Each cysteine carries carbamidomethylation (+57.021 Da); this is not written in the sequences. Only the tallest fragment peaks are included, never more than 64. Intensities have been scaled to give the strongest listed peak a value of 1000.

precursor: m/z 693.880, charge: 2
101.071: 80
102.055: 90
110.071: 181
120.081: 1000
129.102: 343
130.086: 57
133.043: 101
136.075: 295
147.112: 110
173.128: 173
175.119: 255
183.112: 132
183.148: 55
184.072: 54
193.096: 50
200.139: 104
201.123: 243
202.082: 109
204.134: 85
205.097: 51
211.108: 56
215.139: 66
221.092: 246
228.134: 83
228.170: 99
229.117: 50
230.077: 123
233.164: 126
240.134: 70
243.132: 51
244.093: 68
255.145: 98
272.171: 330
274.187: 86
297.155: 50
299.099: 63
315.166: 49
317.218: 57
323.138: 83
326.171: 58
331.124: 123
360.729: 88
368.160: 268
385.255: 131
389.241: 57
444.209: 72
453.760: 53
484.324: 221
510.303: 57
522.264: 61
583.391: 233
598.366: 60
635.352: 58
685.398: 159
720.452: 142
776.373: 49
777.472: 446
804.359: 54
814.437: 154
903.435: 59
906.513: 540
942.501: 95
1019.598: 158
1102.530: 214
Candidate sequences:
1. YGFIEGHVVIPR (confidence 0.99)
Modified residues: none; Matched intensity: 58%; Bond coverage: 10 of 11; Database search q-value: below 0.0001; Taxon: Homo sapiens; Residues whose order the peaks leave open: Y1-G2
Fragment matches: 102.055 imm(E), 110.071 imm(H), 120.081 imm(F), 136.075 imm(Y), 175.119 y1, 193.096 a2, 205.097 int GF, 215.139 int IE-CO, 221.092 b2, 243.132 int IE, 255.145 y2-NH3, 272.171 y2, 360.729 y6^2+, 368.160 b3, 385.255 y3, 389.241 y7^2+, 453.760 y8^2+, 484.324 y4, 510.303 y9^2+, 583.391 y5, 720.452 y6, 776.373 a7, 777.472 y7, 804.359 b7, 903.435 b8, 906.513 y8, 1019.598 y9

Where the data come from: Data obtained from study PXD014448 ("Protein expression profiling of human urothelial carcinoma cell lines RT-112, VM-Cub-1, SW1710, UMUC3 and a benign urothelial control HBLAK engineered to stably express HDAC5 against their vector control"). Organism of origin: Homo sapiens. Conditions of this sample: strain: SW1710; material: cultured cells; genotype: HDAC5 overexpression (lentiviral); health: urothelial carcinoma; medium: DMEM GlutaMAX with 10% fetal calf serum. Proteolysis was carried out with trypsin. Spectra were acquired by HCD fragmentation; the instrument was Q Exactive.